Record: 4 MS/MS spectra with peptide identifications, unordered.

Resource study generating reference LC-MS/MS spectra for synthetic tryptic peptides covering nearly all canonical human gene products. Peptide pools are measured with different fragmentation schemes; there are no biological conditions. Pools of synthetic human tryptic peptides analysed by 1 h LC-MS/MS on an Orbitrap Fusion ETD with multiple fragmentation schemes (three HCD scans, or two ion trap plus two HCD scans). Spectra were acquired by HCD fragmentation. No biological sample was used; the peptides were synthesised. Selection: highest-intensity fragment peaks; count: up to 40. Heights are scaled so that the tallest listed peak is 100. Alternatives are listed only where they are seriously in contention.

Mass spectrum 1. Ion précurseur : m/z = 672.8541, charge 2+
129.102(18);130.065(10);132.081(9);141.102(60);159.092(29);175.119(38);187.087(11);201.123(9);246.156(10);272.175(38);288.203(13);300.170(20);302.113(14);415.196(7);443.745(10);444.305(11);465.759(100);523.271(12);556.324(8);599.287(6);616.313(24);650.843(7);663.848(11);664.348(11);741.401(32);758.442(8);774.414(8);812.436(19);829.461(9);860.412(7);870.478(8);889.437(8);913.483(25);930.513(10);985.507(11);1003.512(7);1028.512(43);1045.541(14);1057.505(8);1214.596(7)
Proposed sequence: LWDTAGQERLR
Confidence: 0.99
Other contenders: nothing close
Matched intensity: 71%
Stretches of unproven order: A5-E8
Marked peaks: y1 (175.119), y2 (288.203), y3 (444.305), y7 (829.461), y8 (930.513), y8++ (465.759), y9 (1045.541), y9++ (523.271), y10++ (616.313), b2 (300.170), b3 (415.196), b9 (1057.505), y4-NH3 (556.324), y6-NH3 (741.401), y7-NH3 (812.436), y8-NH3 (913.483), y9-NH3 (1028.512), y10-NH3 (1214.596), a2 (272.175), parent-H2O++ (663.848), parent-NH3++ (664.348), internal-WD (302.113), imm(W) (159.092)

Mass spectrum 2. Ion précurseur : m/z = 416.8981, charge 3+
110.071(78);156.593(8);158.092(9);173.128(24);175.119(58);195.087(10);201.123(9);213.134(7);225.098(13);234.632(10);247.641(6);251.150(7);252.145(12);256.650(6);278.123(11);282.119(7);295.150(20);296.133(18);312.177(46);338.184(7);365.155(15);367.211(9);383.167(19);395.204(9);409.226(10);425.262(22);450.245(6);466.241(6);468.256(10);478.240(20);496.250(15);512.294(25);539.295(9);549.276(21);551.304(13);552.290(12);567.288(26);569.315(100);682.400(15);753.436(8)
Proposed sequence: TGHSLALGSLHR
Confidence: 0.99
Other contenders: nothing close
Matched intensity: 92%
Stretches of unproven order: T1-H3
Marked peaks: y1 (175.119), y2 (312.177), y2++ (156.593), y3 (425.262), y3++ (213.134), y4 (512.294), y4++ (256.650), y5 (569.315), y6 (682.400), y7 (753.436), b3 (296.133), b4 (383.167), b5 (496.250), b6 (567.288), y1-NH3 (158.092), y2-NH3 (295.150), y5-H2O (551.304), y5-NH3 (552.290), b3-H2O (278.123), b4-H2O (365.155), b5-H2O (478.240), b6-H2O (549.276), a5 (468.256), a6 (539.295), internal-SL-CO (173.128), internal-GH (195.087), internal-SL (201.123), internal-HS (225.098), internal-LH (251.150), internal-GHS (282.119), internal-HSL (338.184), internal-GHSL (395.204), imm(H) (110.071)

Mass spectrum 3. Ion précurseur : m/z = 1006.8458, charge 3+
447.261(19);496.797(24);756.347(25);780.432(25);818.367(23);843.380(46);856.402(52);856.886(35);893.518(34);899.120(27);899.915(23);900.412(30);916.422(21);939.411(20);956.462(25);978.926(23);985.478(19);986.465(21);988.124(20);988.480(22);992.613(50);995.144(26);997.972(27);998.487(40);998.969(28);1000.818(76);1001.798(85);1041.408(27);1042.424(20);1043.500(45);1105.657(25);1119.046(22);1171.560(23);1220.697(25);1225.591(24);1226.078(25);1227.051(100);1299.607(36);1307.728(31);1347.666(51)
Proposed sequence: ARPLDQVLVIDSPNNSGAQSLSTSGGSGYK
Confidence: 0.90
Other contenders: nothing close
Matched intensity: 41%
Stretches of unproven order: A1-P3, L4-V7, P13-S16, G17-A18, T23-K30
Marked peaks: y8 (756.347), y9 (843.380), y10 (956.462), y11 (1043.500), y12 (1171.560), y14 (1299.607), y18++ (856.402), y19++ (899.915), y27++ (1347.666), b7 (780.432), b8 (893.518), b8++ (447.261), b9++ (496.797), b10 (1105.657), b11 (1220.697), b12 (1307.728), y19++ isotope (900.412)

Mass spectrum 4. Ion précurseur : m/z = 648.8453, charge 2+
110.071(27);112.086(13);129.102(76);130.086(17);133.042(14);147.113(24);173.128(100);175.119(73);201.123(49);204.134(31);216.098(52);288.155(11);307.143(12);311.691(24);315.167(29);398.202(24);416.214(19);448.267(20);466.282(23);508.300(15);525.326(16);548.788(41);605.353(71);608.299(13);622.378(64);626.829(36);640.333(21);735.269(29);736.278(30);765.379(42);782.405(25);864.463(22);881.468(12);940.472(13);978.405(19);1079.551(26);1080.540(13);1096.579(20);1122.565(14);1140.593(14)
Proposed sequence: TVSQVC[Carbamidomethyl]PPPRR
Confidence: 0.99
Other contenders: nothing close
Matched intensity: 67%
Stretches of unproven order: T1-V2, P8-R10
Marked peaks: y1 (175.119), y4 (525.326), y5 (622.378), y5++ (311.691), y6 (782.405), y7 (881.468), y9 (1096.579), y9++ (548.788), b2 (201.123), b3 (288.155), b4 (416.214), b10 (1122.565), y4-NH3 (508.300), y5-NH3 (605.353), y6-NH3 (765.379), y9-NH3 (1079.551), b4-H2O (398.202), a2 (173.128), parent-NH3++ (640.333), internal-SQ (216.098), internal-VSQ (315.167), internal-PPPR (448.267), imm(R-NH3) (112.086), imm(C(cam)) (133.042)